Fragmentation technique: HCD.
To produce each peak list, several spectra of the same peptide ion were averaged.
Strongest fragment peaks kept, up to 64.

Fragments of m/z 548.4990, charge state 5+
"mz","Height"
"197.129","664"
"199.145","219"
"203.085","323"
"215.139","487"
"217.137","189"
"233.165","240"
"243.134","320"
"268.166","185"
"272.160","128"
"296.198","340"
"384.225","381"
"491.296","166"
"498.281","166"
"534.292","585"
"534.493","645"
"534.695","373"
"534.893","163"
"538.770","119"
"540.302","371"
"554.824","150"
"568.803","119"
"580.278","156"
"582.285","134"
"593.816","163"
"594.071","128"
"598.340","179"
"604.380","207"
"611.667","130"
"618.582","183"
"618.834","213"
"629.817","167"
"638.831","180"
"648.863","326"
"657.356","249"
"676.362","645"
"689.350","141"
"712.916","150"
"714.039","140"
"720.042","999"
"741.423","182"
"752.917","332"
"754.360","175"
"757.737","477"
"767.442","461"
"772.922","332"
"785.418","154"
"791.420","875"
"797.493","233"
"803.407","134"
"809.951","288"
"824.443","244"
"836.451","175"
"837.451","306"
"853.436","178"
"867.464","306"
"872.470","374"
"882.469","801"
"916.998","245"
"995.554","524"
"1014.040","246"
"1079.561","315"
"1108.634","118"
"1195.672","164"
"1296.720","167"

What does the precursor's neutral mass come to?
2737.459 Da, obtained as 5 × (m/z − 1.00728).

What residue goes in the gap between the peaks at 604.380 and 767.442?
Peak-to-peak difference 163.062; matches tyrosine (Y), residue mass 163.063.

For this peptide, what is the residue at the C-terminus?
Lysine, symbol K.

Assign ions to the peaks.
y4 = 491.30, y5 = 604.38, y6 = 767.44, y6²⁺ = 384.23, y7 = 882.47, y8 = 995.55, y8²⁺ = 498.28, y9 = 1108.63, y9²⁺ = 554.82, y10 = 1195.67, y10²⁺ = 598.34, y11 = 1296.72, y11²⁺ = 648.86, y12²⁺ = 712.92, y13²⁺ = 741.42, y14²⁺ = 809.95, y14³⁺ = 540.30, y15²⁺ = 867.46, y16²⁺ = 917.00, y16³⁺ = 611.67, y17³⁺ = 657.36, y18²⁺ = 1014.04, y18³⁺ = 676.36, y19²⁺ = 1079.56, y19³⁺ = 720.04, y20³⁺ = 757.74, y21³⁺ = 791.42, y22³⁺ = 824.44, y24⁵⁺ = 534.29, b3 = 268.17, b17²⁺ = 872.47, internal PV = 197.13, internal VV = 199.15, internal TI = 215.14, internal PVV = 296.20, y24⁵⁺ M+1 = 534.49, y24⁵⁺ M+2 = 534.70, y24⁵⁺ M+3 = 534.89

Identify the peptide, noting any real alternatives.
APVVTIMGHVDHGKTSLLDYIRSTK
ID confidence: 0.99